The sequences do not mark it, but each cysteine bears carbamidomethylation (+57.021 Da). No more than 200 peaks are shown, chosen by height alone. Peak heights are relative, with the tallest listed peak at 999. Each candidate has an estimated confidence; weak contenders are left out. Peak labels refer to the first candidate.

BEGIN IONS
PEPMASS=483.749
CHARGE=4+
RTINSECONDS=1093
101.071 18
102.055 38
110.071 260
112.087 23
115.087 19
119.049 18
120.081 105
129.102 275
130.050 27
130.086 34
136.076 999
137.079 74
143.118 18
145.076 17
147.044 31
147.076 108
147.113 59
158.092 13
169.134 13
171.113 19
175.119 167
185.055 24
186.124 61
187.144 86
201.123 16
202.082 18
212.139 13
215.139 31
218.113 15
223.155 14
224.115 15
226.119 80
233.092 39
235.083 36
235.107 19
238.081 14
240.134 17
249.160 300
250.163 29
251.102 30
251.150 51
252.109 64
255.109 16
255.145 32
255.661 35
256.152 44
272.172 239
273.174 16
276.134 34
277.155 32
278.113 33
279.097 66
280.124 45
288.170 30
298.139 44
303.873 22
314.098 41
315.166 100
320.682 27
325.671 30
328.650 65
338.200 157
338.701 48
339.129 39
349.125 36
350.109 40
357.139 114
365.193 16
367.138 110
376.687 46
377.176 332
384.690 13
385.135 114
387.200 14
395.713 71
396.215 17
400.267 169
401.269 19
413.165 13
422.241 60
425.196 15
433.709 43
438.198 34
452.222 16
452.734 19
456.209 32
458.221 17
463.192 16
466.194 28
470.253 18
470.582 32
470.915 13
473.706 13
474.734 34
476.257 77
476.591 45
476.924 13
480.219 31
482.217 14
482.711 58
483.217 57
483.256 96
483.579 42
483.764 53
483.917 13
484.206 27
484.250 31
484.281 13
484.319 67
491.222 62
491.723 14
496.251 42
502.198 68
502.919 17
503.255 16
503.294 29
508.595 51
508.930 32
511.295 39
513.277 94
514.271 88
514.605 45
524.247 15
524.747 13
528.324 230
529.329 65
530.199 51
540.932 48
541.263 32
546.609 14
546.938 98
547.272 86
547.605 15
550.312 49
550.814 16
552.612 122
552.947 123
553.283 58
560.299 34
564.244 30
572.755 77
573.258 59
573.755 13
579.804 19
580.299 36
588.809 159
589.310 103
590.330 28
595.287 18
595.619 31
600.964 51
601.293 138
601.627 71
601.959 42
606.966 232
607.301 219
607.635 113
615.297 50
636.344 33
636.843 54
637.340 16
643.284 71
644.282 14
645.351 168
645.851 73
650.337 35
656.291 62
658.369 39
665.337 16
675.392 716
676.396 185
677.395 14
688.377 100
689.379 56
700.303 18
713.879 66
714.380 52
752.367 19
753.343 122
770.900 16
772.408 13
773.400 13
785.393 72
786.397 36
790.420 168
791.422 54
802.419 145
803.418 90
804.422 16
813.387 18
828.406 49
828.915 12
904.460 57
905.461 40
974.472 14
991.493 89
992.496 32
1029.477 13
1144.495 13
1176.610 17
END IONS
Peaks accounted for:
y1 +R 175.12
y2 +P 272.17
y3 +K 400.27
y4 +Q 528.32
y5 +F 675.39
y5 2+ 338.20
y6 +N[+0.9840] 790.42
y6 2+ 395.71
y7 +N 904.46
y7 2+ 452.73
y8 +S 991.49
y8 2+ 496.25
y9 2+ +K 560.30
y10 +G 1176.61
y10 2+ 588.81
y11 2+ +L 645.35
y12 2+ +H 713.88
y12 3+ 476.26
y13 2+ +N 770.90
y13 3+ 514.27
y14 3+ +D 552.61
y15 3+ +Y 606.97
b2 +LY 277.16
b5 +DNH 643.28
b7 +LG 813.39
y1-NH3 158.09
y2-NH3 255.15
y4-NH3 511.30
y4-NH3 2+ 256.15
y5-NH3 658.37
y6-NH3 773.40
y6-NH3 2+ 387.20
y8-NH3 974.47
y10-H2O 2+ 579.80
y10-NH3 2+ 580.30
y11-H2O 2+ 636.34
y11-NH3 2+ 636.84
a2 249.16
a7 785.39
int(LG-CO) 143.12
int(LG) 171.11
int(GK) 186.12
int(SN) 202.08
int(HL-CO) 223.16
int(NH-CO) 224.12
int(YD-CO) 251.10
int(HL) 251.15
int(NH) 252.11
int(FQ) 276.13
int(YD) 279.10
int(NHL) 365.19
int(DNH) 367.14
int(DNHL) 480.22
int(YDNH) 530.20
immonium Q 101.07
immonium H 110.07
immonium R-NH3 112.09
immonium F 120.08
immonium Y 136.08
immonium Y iso1 137.08
a2 iso1 250.16
y2 iso1 273.17
y5 2+ iso1 338.70
y6 2+ iso1 396.22
y3 iso1 401.27
y12 3+ iso1 476.59
y12 3+ iso2 476.92
y13 3+ iso1 514.61
y4 iso1 529.33
y14 3+ iso1 552.95
y14 3+ iso2 553.28
y10 2+ iso1 589.31
y15 3+ iso1 607.30
y15 3+ iso2 607.64
y11-NH3 2+ iso1 637.34
b5 iso1 644.28
y11 2+ iso1 645.85
y5 iso1 676.40
y5 iso2 677.40
y12 2+ iso1 714.38
a7 iso1 786.40
y6 iso1 791.42
y7 iso1 905.46
y8 iso1 992.50
Best candidate: LYDNHLGKSNN[+0.9840]FQKPR, very high, 99%
Elemental formula: C85H130N26O26
Calculated mass: 1930.9650 Da
Backbone bonds with an ion: 15 of 15
Source protein: Myosin-6 (MYH6, P13533)
Location: 553-568
Organism: Homo sapiens

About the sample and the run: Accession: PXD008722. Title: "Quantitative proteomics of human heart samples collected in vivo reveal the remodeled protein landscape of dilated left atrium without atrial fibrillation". Derived from Homo sapiens. Conditions of this sample: material: right atrium biopsy; clinical group: mitral valve regurgitation; fraction: 7. Protein digestion was performed with trypsin. The fragmentation method was HCD, and the measurements were made on Q Exactive.